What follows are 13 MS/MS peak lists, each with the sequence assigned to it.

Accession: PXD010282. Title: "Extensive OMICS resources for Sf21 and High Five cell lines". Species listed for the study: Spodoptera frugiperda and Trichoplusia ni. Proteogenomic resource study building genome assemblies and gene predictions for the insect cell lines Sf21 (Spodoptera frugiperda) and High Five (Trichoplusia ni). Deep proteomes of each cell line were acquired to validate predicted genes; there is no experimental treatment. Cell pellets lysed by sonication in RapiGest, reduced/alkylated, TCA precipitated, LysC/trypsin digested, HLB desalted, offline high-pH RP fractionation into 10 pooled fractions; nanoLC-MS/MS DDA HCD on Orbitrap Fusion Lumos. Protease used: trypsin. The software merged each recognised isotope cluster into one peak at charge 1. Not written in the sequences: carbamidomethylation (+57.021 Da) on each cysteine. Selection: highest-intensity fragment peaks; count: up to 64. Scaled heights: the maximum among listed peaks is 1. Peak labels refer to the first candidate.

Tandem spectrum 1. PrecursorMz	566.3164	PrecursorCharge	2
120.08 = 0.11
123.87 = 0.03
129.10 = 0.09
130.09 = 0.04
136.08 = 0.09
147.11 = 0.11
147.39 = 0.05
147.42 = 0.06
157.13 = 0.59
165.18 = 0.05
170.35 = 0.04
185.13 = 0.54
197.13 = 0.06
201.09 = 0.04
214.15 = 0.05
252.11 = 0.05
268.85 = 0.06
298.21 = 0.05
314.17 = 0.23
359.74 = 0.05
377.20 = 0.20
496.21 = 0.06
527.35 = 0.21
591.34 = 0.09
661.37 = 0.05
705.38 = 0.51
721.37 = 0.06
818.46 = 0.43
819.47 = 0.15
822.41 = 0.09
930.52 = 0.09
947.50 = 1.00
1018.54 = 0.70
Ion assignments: 129.10 (y1-H2O); 130.09 (y1-NH3); 147.11 (y1); 157.13 (a2); 185.13 (b2); 201.09 (AE internal); 314.17 (b3); 377.20 (y3); 591.34 (y5); 705.38 (y6); 818.46 (y7); 947.50 (y8); 1018.54 (y9)
Proposed sequence: LAELNTLTEK, secure, 99%
Elemental formula: C49H86N12O18; Error: -0.1 ppm; Share of listed intensity explained: 76%; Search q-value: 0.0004

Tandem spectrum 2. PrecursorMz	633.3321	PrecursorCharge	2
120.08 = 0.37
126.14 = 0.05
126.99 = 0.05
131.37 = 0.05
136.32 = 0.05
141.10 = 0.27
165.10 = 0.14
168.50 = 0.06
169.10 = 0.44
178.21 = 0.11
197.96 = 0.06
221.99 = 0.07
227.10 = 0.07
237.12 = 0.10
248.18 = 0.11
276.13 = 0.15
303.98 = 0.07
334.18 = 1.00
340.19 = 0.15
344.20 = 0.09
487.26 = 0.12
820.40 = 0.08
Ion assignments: 120.08 (Imm-F); 141.10 (PA-CO internal); 169.10 (PA internal); 227.10 (PE internal); 237.12 (y2); 276.13 (b2); 334.18 (y3); 340.19 (PEL internal); 487.26 (PELF internal)
Proposed sequence: FQPELFGLPAF, probable, 90%
Elemental formula: C64H88N12O15; Error: +0.3 ppm; Share of listed intensity explained: 73%; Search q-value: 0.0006; Protein: Probable pseudouridine-5'-phosphatase (LOC113492963, A0A7E5VE09)

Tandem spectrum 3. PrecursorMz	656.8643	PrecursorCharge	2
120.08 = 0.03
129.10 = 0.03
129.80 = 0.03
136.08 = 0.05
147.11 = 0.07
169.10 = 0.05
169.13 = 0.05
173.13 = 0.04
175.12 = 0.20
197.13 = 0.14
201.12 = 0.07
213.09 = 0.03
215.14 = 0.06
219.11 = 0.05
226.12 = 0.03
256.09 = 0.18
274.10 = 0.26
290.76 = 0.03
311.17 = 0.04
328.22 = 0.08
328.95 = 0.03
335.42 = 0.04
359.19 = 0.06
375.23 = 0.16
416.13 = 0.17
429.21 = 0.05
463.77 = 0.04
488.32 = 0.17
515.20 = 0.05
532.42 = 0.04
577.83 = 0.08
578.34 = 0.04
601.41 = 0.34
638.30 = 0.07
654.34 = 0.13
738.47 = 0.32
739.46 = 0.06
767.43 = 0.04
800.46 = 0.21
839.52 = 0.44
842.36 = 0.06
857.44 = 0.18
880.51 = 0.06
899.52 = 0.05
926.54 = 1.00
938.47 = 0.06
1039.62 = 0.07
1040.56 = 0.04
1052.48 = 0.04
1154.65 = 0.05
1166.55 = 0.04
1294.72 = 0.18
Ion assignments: 173.13 (LS-CO internal); 175.12 (y1); 201.12 (LS internal); 256.09 (b3-H2O); 274.10 (b3); 375.23 (y3); 463.77 (y8^2+); 488.32 (y4); 577.83 (y10^2+); 601.41 (y5); 738.47 (y6); 839.52 (y7); 926.54 (y8); 1039.62 (y9); 1154.65 (y10)
Proposed sequence: GTDLSTHLLSIR, secure, 99%
Elemental formula: C56H97N17O19; Error: -0.5 ppm; Share of listed intensity explained: 58%; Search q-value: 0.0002; Protein: Maternal protein tudor-like isoform X1 (LOC113498000, A0A7E5VZE7)

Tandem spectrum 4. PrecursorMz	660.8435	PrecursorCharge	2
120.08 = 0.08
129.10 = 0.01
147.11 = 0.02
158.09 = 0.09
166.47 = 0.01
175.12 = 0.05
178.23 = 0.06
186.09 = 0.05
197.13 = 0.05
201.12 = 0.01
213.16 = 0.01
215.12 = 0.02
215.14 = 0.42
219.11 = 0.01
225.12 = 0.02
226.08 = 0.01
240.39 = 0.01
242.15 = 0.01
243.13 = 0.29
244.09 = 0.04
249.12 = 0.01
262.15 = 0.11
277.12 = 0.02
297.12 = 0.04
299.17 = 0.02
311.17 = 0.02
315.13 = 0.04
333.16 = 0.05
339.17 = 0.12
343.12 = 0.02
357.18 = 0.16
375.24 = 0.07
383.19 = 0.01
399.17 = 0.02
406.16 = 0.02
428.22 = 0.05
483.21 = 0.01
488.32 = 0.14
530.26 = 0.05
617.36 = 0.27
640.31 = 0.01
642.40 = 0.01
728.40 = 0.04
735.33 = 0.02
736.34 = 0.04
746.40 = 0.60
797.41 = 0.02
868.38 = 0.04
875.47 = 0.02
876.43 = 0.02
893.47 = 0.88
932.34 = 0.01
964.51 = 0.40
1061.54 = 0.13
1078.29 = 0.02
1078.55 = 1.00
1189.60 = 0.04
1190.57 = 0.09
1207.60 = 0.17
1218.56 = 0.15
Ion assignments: 120.08 (Imm-F); 158.09 (y1-NH3); 175.12 (y1); 186.09 (NA internal); 201.12 (LS internal); 215.14 (a2); 219.11 (AF internal); 225.12 (b2-H2O); 226.08 (EN-H2O internal); 243.13 (b2); 244.09 (EN internal); 249.12 (FE-CO internal); 262.15 (y2); 277.12 (FE internal); 297.12 (ENA-H2O internal); 315.13 (ENA internal); 333.16 (NAF internal); 339.17 (b3-H2O); 357.18 (b3); 375.24 (y3); 406.16 (FEE internal); 428.22 (b4); 488.32 (y4); 617.36 (y5); 728.40 (y6-H2O); 746.40 (y6); 875.47 (y7-H2O); 893.47 (y7); 964.51 (y8); 1078.55 (y9); 1190.57 (y10-NH3); 1207.60 (y10)
Proposed sequence: LENAFEELLSR, secure, 99%
Elemental formula: C58H93N15O20; Error: +0.2 ppm; Share of listed intensity explained: 86%; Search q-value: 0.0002

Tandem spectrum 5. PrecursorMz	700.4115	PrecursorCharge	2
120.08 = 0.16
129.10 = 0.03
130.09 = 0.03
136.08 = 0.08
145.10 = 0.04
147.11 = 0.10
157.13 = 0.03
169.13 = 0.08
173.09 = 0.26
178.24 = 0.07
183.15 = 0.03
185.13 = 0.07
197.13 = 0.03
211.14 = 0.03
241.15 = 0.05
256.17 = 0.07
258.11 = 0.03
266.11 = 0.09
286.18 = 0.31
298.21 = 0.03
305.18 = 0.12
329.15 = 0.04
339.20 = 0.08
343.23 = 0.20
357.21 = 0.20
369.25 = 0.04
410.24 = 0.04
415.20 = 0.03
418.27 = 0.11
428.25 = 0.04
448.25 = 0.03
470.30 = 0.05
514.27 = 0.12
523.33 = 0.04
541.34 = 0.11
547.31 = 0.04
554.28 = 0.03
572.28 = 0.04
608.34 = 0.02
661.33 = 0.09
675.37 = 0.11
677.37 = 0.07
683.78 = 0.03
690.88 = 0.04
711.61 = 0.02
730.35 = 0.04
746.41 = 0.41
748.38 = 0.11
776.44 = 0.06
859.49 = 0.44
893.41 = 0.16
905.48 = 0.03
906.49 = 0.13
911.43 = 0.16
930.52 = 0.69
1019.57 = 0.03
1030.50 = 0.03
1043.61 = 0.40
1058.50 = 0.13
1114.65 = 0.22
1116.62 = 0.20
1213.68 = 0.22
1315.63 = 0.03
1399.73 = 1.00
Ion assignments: 129.10 (y1-H2O); 130.09 (y1-NH3); 145.10 (a2); 147.11 (y1); 157.13 (AI-CO internal); 173.09 (b2); 185.13 (AI internal); 256.17 (AIA internal); 258.11 (QE internal); 286.18 (b3); 298.21 (IAL internal); 305.18 (y3); 329.15 (AQE internal); 339.20 (b4-H2O); 357.21 (b4); 369.25 (AIAL internal); 418.27 (y4); 470.30 (b5); 523.33 (b6-H2O); 541.34 (b6); 547.31 (y5); 675.37 (y6); 746.41 (y7); 859.49 (y8); 930.52 (y9); 1043.61 (y10); 1114.65 (y11)
Proposed sequence: TAIALAIAQELGTK, secure, 99%
Elemental formula: C62H110N16O20; Error: +0.2 ppm; Share of listed intensity explained: 52%; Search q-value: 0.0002

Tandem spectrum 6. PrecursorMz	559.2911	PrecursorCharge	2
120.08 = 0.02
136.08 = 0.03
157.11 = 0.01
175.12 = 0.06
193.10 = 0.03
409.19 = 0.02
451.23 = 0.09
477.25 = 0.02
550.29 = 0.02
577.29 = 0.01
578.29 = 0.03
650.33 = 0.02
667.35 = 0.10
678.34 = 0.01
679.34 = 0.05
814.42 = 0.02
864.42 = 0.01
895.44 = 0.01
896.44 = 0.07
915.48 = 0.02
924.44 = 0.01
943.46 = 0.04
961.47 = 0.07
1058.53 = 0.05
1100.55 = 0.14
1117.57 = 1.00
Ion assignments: 120.08 (Imm-F); 157.11 (y1-H2O); 175.12 (y1); 451.23 (y3); 550.29 (p-H2O^2+); 650.33 (b6-NH3); 667.35 (b6); 679.34 (y5); 814.42 (b7); 864.42 (y7); 943.46 (b8); 961.47 (y8); 1117.57 (p)
Proposed sequence: RPNALDFER, secure, 99%
Elemental formula: C48H76N16O15; Error: +0.0 ppm; Share of listed intensity explained: 77%; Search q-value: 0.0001; Protein: NPC intracellular cholesterol transporter 1 isoform X1 (LOC113497190, A0A7E5VWB4)

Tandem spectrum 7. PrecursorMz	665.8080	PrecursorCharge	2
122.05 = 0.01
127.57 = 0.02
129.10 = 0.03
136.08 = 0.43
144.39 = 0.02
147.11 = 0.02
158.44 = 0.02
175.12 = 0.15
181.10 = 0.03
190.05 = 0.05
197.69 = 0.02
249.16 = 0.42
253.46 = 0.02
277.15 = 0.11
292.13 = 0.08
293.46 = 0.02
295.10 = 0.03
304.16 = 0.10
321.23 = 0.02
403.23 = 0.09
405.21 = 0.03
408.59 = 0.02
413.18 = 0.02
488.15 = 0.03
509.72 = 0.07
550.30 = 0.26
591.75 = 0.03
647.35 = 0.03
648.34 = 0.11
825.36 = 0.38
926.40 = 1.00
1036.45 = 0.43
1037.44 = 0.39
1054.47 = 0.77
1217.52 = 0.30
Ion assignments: 136.08 (Imm-Y); 175.12 (y1); 249.16 (a2); 277.15 (b2); 292.13 (YQ internal); 304.16 (y2); 403.23 (y3); 405.21 (b3); 413.18 (y6^2+); 550.30 (y4); 825.36 (y6); 926.40 (y7); 1036.45 (y8-H2O); 1037.44 (y8-NH3); 1054.47 (y8); 1217.52 (y9)
Proposed sequence: IYQTCDFVER, secure, 99%
Elemental formula: C58H87N15O19S; Error: -0.7 ppm; Share of listed intensity explained: 89%; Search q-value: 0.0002; Protein: Brain tumor protein isoform X1 (LOC113500167, A0A7E5W849)

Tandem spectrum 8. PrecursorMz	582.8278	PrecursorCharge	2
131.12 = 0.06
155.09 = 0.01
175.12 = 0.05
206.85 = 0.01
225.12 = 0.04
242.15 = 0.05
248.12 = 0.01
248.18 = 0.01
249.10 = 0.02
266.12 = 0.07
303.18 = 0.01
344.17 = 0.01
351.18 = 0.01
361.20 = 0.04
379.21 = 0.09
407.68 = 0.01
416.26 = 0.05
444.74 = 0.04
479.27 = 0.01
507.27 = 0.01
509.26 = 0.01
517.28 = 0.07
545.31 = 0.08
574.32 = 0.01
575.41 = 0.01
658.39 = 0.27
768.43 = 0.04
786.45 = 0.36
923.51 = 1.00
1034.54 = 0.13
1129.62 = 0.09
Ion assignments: 175.12 (y1); 225.12 (b2-NH3); 242.15 (b2); 266.12 (QH internal); 303.18 (y2); 361.20 (b3-H2O); 379.21 (b3); 416.26 (y3); 479.27 (a4); 507.27 (b4); 517.28 (y8-H2O^2+); 545.31 (y4); 574.32 (p-NH3^2+); 658.39 (y5); 786.45 (y6); 923.51 (y7); 1034.54 (y8-NH3)
Proposed sequence: LQHQLELQR, secure, 99%
Elemental formula: C50H85N17O15; Error: -0.0 ppm; Share of listed intensity explained: 87%; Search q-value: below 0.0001

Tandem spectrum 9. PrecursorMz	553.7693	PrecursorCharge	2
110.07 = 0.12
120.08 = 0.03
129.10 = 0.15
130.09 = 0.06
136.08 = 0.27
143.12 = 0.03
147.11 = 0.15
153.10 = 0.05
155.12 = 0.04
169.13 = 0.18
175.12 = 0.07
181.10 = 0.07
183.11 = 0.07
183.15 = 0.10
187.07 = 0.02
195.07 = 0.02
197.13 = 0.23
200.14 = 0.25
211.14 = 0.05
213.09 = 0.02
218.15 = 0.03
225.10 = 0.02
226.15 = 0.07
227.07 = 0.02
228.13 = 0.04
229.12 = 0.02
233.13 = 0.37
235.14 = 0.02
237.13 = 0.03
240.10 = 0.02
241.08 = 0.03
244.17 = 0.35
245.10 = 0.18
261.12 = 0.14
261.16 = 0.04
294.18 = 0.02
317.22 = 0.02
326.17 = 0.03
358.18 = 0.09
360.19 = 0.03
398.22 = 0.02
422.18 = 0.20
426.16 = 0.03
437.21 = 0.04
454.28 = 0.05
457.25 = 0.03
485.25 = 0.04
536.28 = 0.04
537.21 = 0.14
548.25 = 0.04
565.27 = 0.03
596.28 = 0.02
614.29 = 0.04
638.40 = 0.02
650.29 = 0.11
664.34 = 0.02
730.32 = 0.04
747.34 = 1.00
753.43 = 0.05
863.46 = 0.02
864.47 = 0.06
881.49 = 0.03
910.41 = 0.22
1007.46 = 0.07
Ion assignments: 136.08 (Imm-Y); 169.13 (a2); 175.12 (y1); 183.15 (PI-CO internal); 197.13 (b2); 211.14 (PI internal); 229.12 (ID internal); 233.13 (PY-CO internal); 261.12 (PY internal); 326.17 (PID internal); 360.19 (b3); 422.18 (y3); 457.25 (b4); 537.21 (y4); 650.29 (y5); 730.32 (y6-NH3); 747.34 (y6); 910.41 (y7); 1007.46 (y8)
Proposed sequence: VPYPIDSCR, secure, 99%
Elemental formula: C48H75N13O15S; Error: +1.3 ppm; Share of listed intensity explained: 56%; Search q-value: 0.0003

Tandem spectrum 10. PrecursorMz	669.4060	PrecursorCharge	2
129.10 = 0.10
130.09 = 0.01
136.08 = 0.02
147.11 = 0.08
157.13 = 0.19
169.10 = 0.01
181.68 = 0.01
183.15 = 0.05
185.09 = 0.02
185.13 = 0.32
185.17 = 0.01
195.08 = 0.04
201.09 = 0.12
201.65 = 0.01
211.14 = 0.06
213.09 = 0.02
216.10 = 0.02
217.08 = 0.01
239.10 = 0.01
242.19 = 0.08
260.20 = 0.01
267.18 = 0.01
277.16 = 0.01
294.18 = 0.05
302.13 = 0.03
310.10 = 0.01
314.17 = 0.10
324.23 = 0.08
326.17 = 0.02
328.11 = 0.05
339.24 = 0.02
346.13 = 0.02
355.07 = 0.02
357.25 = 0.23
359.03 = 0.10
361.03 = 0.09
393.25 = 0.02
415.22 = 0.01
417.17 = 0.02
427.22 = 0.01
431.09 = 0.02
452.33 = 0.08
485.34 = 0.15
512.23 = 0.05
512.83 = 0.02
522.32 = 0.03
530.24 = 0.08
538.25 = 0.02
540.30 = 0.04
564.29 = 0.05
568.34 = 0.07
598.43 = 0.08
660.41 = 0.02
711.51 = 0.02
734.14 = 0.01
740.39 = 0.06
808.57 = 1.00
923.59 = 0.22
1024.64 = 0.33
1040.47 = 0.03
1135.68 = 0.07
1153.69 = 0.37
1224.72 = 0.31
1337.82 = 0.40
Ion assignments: 129.10 (y1-H2O); 130.09 (y1-NH3); 147.11 (y1); 157.13 (a2); 183.15 (PI-CO internal); 185.09 (DP-CO internal); 185.13 (b2); 201.09 (AE internal); 211.14 (PI internal); 213.09 (DP internal); 217.08 (TD internal); 242.19 (y2-H2O); 260.20 (y2); 302.13 (AET internal); 314.17 (b3); 324.23 (PIL internal); 326.17 (DPI internal); 328.11 (ETD-H2O internal); 339.24 (y3-H2O); 346.13 (ETD internal); 357.25 (y3); 415.22 (b4); 417.17 (AETD internal); 427.22 (TDPI internal); 452.33 (PILK internal); 485.34 (y4); 512.23 (b5-H2O); 512.83 (y9^2+); 530.24 (b5); 568.34 (y10-H2O^2+); 598.43 (y5); 660.41 (p-H2O^2+); 711.51 (y6); 740.39 (b7); 808.57 (y7); 923.59 (y8); 1024.64 (y9); 1135.68 (y10-H2O); 1153.69 (y10); 1224.72 (y11)
Proposed sequence: IAETDPILKPLK, secure, 99%
Elemental formula: C62H108N14O18; Error: +0.6 ppm; Share of listed intensity explained: 81%; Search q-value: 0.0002; Protein: MOG interacting and ectopic P-granules protein 1 (LOC113496516, A0A7E5VT87)

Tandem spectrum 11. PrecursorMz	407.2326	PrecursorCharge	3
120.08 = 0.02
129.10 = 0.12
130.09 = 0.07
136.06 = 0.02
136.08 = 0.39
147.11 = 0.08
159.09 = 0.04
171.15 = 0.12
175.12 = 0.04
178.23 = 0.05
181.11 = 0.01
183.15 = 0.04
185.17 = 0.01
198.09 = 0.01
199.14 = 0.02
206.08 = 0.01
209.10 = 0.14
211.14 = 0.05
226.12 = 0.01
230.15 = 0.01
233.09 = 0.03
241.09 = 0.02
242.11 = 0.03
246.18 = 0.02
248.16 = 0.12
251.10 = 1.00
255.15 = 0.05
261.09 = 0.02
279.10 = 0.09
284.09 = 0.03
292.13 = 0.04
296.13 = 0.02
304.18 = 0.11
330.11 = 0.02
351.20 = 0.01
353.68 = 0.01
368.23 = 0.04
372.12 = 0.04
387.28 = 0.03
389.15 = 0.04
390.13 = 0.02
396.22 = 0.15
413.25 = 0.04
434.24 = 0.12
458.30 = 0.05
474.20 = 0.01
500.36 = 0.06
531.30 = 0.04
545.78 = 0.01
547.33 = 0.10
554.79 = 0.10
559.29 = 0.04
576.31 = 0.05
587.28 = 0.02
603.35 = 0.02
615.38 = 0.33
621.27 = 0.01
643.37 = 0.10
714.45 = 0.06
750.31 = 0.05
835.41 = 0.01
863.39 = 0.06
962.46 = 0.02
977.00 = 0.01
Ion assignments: 129.10 (y1-H2O); 130.09 (y1-NH3); 136.08 (Imm-Y); 147.11 (y1); 159.09 (Imm-W); 230.15 (y2-H2O); 248.16 (y2); 396.22 (b4-NH3); 413.25 (b4); 434.24 (y3); 547.33 (y4); 559.29 (b5-NH3); 576.31 (b5)
Proposed sequence: KIGNYPLWTK, secure, 99%
Elemental formula: C59H90N14O14; Error: -0.1 ppm; Share of listed intensity explained: 29%; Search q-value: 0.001

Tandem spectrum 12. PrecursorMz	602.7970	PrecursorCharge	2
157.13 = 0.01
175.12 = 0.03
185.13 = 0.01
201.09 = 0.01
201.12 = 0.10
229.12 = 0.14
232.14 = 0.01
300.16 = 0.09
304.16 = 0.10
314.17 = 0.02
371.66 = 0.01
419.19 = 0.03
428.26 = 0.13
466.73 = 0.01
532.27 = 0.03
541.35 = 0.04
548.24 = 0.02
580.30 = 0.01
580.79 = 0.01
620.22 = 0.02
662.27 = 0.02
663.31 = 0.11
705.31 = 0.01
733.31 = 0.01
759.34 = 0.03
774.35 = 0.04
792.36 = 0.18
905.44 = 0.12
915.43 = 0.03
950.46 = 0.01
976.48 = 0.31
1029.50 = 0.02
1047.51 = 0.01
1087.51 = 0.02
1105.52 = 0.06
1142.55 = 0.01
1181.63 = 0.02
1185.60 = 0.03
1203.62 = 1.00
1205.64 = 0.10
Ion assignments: 157.13 (AL-CO internal); 175.12 (y1); 185.13 (AL internal); 201.09 (EA internal); 201.12 (a2); 229.12 (b2); 300.16 (b3); 304.16 (y2); 314.17 (EAL internal); 419.19 (y3); 532.27 (y4); 663.31 (y5); 792.36 (y6); 905.44 (y7); 976.48 (y8); 1087.51 (y9-H2O); 1105.52 (y9)
Proposed sequence: VEALEMLDER, secure, 99%
Elemental formula: C50H85N13O19S; Error: -0.9 ppm; Share of listed intensity explained: 46%; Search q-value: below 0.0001

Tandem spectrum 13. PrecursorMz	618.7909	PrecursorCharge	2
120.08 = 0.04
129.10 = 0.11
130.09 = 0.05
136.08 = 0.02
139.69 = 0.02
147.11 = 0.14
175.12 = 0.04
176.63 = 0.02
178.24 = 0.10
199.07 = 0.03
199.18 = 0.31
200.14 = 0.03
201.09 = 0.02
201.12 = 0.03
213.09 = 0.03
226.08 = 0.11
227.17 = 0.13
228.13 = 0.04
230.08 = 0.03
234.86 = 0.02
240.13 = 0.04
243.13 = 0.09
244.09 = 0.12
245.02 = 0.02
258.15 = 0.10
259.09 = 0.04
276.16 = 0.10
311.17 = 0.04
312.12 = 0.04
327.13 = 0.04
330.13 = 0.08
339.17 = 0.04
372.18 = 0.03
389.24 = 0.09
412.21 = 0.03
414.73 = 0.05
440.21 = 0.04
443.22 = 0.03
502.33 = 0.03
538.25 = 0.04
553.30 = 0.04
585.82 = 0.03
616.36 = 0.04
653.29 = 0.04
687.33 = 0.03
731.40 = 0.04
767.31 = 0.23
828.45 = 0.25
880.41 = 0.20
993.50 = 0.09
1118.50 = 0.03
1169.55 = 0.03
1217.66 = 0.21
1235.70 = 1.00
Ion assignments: 120.08 (Imm-F); 129.10 (y1-H2O); 130.09 (y1-NH3); 147.11 (y1); 226.08 (b2-H2O); 244.09 (b2); 339.17 (b3-H2O); 538.25 (y4); 653.29 (y5); 767.31 (y6); 880.41 (y7); 993.50 (y8)
Proposed sequence: ENLLNDFEDK, probable, 90% / ENLLNDFDEK, outside chance, 10%
Elemental formula: C53H81N13O21; Error: +0.2 ppm; Share of listed intensity explained: 26%; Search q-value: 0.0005